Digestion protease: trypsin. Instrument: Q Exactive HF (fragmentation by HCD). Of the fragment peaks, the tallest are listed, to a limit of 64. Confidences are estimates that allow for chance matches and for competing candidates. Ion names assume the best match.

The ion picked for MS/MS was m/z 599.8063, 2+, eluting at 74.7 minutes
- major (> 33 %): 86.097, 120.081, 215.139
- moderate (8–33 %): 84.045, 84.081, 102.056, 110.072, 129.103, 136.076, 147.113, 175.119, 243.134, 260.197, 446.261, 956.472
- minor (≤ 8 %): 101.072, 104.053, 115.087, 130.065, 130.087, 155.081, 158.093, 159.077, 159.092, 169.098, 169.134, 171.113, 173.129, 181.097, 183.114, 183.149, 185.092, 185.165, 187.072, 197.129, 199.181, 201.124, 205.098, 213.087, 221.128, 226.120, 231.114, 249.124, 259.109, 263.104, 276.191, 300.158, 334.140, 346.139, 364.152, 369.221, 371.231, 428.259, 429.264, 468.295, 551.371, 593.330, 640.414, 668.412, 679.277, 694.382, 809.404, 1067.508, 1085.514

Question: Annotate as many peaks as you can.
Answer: {"immonium E-H2O": 84.045, "immonium K-NH3": 84.081, "immonium L/I": 86.097, "immonium E": 102.056, "immonium F": 120.081, "y1-H2O": 129.103, "y1-NH3": 130.087, "y1": 147.113, "int. GE-CO": 159.077, "int. GE": 187.072, "int. FG": 205.098, "a2": 215.139, "int. TF-CO": 221.128, "int. TF-H2O": 231.114, "b2": 243.134, "int. TF": 249.124, "y2": 260.197, "int. FD": 263.104, "int. GEL": 300.158, "int. FGE": 334.140, "int. FDT-H2O": 346.139, "int. FDT": 364.152, "y3-H2O": 371.231, "y4": 446.261, "y5": 593.330, "y6": 694.382, "y7": 809.404, "y8": 956.472, "y9-H2O": 1067.508, "y9": 1085.514}

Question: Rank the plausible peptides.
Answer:
1. IEFDTFGELK 99%

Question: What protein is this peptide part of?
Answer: Fumarate hydratase, mitochondrial (FH, A0ABI7WHS5), residues 74 to 83.

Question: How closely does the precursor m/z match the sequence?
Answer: Theoretical m/z 599.8032; mass error +5.2 ppm.

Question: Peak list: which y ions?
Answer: y1, y2, y4, y5, y6, y7, y8 and y9.